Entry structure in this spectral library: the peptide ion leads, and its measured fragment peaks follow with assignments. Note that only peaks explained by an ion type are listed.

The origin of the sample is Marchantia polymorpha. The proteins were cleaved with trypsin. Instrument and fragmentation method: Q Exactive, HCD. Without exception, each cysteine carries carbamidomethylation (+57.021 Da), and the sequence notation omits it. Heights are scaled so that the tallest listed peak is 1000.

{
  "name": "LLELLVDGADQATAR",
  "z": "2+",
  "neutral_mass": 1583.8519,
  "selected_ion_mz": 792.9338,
  "Mz": [101.0716, 102.0554, 173.0932, 175.1198, 185.1648, 199.1806, 213.1609, 215.1395, 216.0979, 227.1756, 243.1343, 244.0939, 246.1567, 328.2239, 338.2078, 347.2050, 356.2183, 418.2400, 441.3107, 455.2871, 469.3026, 546.3007, 554.3914, 582.3862, 661.3257, 732.3596, 789.3851, 887.3817, 904.4138, 1003.4812, 1116.5669, 1229.6389],
  "y": [112, 93, 71, 165, 77, 612, 85, 146, 62, 737, 354, 51, 74, 48, 84, 102, 1000, 72, 132, 96, 480, 285, 93, 154, 133, 104, 506, 60, 957, 909, 380, 124],
  "ion": ["imm(Q)", "imm(E)", "AT internal", "y(1)", "LV-CO internal", "a(2)", "LV internal", "LE-CO internal", "DQ-CO internal", "b(2)", "LE internal", "DQ internal", "y(2)", "a(3)", "b(3)-H2O", "y(3)", "b(3)", "y(4)", "a(4)", "ELLV internal", "b(4)", "y(5)", "a(5)", "b(5)", "y(6)", "y(7)", "y(8)", "y(9)-NH3", "y(9)", "y(10)", "y(11)", "y(12)"]
}
Probability correct: 0.99

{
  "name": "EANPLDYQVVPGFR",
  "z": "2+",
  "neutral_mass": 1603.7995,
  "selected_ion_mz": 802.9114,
  "Mz": [101.0715, 102.0554, 120.0809, 136.0757, 173.0923, 175.1197, 183.0771, 201.0875, 297.1196, 315.1302, 326.1699, 476.2617, 575.3306, 645.8477, 674.3969, 716.3629, 965.5273, 1080.5520, 1290.6777],
  "y": [177, 194, 333, 290, 124, 245, 186, 116, 129, 112, 248, 1000, 228, 146, 183, 94, 218, 250, 197],
  "ion": ["imm(Q)", "a(1)", "imm(F)", "imm(Y)", "a(2)", "y(1)", "b(2)-H2O", "b(2)", "b(3)-H2O", "b(3)", "PLD internal", "y(4)", "y(5)", "y(11)++", "y(6)", "PLDYQV internal", "y(8)", "y(9)", "y(11)"]
}
Probability correct: 0.99

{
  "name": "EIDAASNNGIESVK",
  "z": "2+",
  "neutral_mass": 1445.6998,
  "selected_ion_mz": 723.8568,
  "Mz": [102.0557, 129.1032, 130.0871, 147.1136, 159.0775, 171.1145, 187.0721, 215.1396, 225.1237, 243.1348, 333.2168, 340.1515, 358.1635, 411.1897, 444.2483, 462.2564, 632.3602, 746.4036, 860.4401, 947.4839, 1001.4772, 1018.5079, 1089.5408, 1204.5708],
  "y": [118, 178, 87, 230, 143, 96, 169, 1000, 364, 230, 110, 748, 102, 320, 105, 173, 170, 110, 180, 744, 99, 393, 133, 248],
  "ion": ["a(1)", "y(1)-H2O", "y(1)-NH3", "y(1)", "AS internal", "GI internal", "DA internal", "a(2)", "b(2)-H2O", "b(2)", "y(3)", "b(3)-H2O", "b(3)", "b(4)-H2O", "y(4)-H2O", "y(4)", "y(6)", "y(7)", "y(8)", "y(9)", "y(10)-NH3", "y(10)", "y(11)", "y(12)"]
}
Probability correct: 0.99

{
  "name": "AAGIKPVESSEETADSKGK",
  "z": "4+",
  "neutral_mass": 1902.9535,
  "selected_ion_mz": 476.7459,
  "Mz": [102.0556, 115.0872, 129.0666, 129.1027, 143.0820, 143.1184, 145.0974, 147.0768, 147.1132, 169.1341, 171.1129, 173.0933, 175.0723, 189.0880, 197.1285, 199.0727, 200.1041, 204.1348, 210.1349, 216.1360, 217.0826, 231.0988, 241.0831, 259.0936, 303.1689, 313.1876, 326.1715, 331.1634, 332.2309, 346.1240, 353.6915, 409.2057, 419.2615, 454.2671, 473.7301, 526.2524, 534.2906, 535.2875, 569.7677, 605.3251, 637.4028, 706.3755, 723.3462, 732.3511, 732.8504, 817.4053, 835.4138, 964.4537],
  "y": [460, 802, 55, 1000, 475, 130, 36, 83, 33, 160, 38, 40, 41, 52, 67, 71, 43, 173, 52, 66, 98, 34, 46, 44, 39, 42, 83, 34, 40, 37, 58, 96, 185, 53, 88, 54, 206, 71, 52, 200, 52, 259, 56, 98, 109, 58, 124, 54],
  "ion": ["imm(E)", "a(2)", "AG internal", "y(1)-H2O", "b(2)", "GI-CO internal", "TA-CO internal", "SS-CO internal", "y(1)", "PV-CO internal", "GI internal", "TA internal", "SS internal", "ES-CO internal", "PV internal", "ES-H2O internal", "b(3)", "y(2)", "y(4)++", "SK internal", "ES internal", "ET internal", "EE-H2O internal", "EE internal", "y(6)++", "b(4)", "PVE internal", "DSK internal", "y(3)", "SEE internal", "y(7)++", "y(8)-H2O++", "y(4)", "KPVE internal", "y(9)-H2O++", "y(10)++", "y(5)", "b(11)++", "y(11)++", "y(6)", "b(7)", "y(7)", "y(14)-H2O++", "y(14)++", "y(14)++ isotope", "y(8)-H2O", "y(8)", "y(9)"]
}
Probability correct: 0.99

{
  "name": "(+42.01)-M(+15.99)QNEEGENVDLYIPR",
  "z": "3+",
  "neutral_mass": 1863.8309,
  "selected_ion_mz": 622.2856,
  "Mz": [101.0717, 102.0559, 136.0765, 159.0774, 162.0592, 169.0618, 175.1204, 186.1239, 187.0726, 190.0539, 201.1247, 214.1203, 226.0836, 229.1207, 243.1099, 244.0948, 249.1616, 255.1451, 272.1726, 277.1559, 372.1532, 385.2562, 432.1554, 548.3217, 561.2006, 661.4039, 690.2404, 776.4347, 829.8852, 875.4964],
  "y": [204, 181, 281, 99, 87, 101, 153, 100, 188, 1000, 214, 87, 101, 123, 152, 108, 99, 219, 548, 64, 131, 442, 98, 757, 218, 481, 65, 838, 83, 86],
  "ion": ["imm(Q)", "imm(E)", "imm(Y)", "EG-CO internal", "a(1)", "EG-H2O internal", "y(1)", "NV-CO internal", "EG internal", "b(1)", "DL-CO internal", "NV internal", "NE-H2O internal", "DL internal", "QN internal", "NE internal", "LY-CO internal", "y(2)-NH3", "y(2)", "LY internal", "QNE internal", "y(3)", "b(3)", "y(4)", "b(4)", "y(5)", "b(5)", "y(6)", "y(14)-NH3++", "y(7)"]
}
Probability correct: 0.99